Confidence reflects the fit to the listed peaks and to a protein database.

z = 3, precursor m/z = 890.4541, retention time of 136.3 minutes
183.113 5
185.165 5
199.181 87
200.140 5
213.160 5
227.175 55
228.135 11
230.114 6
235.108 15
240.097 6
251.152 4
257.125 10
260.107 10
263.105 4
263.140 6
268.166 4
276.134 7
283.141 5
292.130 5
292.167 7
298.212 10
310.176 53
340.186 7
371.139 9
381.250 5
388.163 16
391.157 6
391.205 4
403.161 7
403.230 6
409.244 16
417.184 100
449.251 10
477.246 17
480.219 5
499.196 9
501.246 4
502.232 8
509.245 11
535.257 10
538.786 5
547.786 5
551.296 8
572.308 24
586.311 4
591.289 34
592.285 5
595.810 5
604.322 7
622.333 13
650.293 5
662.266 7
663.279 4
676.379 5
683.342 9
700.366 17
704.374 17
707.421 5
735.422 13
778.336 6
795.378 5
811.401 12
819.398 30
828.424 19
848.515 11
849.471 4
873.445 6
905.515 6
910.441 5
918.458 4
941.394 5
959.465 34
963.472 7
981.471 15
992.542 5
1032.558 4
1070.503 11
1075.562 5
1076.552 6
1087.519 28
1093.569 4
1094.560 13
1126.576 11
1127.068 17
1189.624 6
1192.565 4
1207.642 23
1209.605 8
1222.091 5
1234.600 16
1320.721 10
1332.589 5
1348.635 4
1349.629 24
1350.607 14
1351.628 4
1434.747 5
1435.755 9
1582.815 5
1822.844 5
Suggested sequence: LLATQAHLGSTNLN[Deamidated]FQMQQYVYK, high, 99%
Precursor error: +3.2 ppm; Backbone bonds with an ion: 15 of 22; Protein: Small ribosomal subunit protein uS2 (rps-0, P46769); Location: 18-40; Neutral mass: 2668.340 Da
Fragment ions:
mz,ion
310.176,y2
409.244,y3
572.308,y4
700.366,y5
828.424,y6
959.465,y7
1087.519,y8
1234.600,y9
1349.629,y10
1222.091,y21++
227.175,b2
298.212,b3
735.422,b7
905.515,b9
992.542,b10
1207.642,b12
604.322,b12++
1320.721,b13
1435.755,b14
1582.815,b15
292.167,y2-H2O
683.342,y5-NH3
811.401,y6-NH3
1070.503,y8-NH3
1332.589,y10-NH3
381.250,b4-H2O
538.786,b11-NH3++
1189.624,b12-H2O
595.810,b12-NH3++
199.181,a2
707.421,a7
200.140,internal NL-CO
228.135,internal NL
230.114,internal TQ
235.108,internal N[Deamidated]F-CO
251.152,internal HL
257.125,internal QQ
260.107,internal QM
263.105,internal N[Deamidated]F
263.140,internal YV
276.134,internal FQ
292.130,internal QY
388.163,internal QMQ

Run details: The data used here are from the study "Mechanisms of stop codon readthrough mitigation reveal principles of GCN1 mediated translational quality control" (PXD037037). The study's record names Caenorhabditis elegans and Homo sapiens. Protease for the digest: trypsin. Spectra were recorded on Q Exactive HF using HCD fragmentation.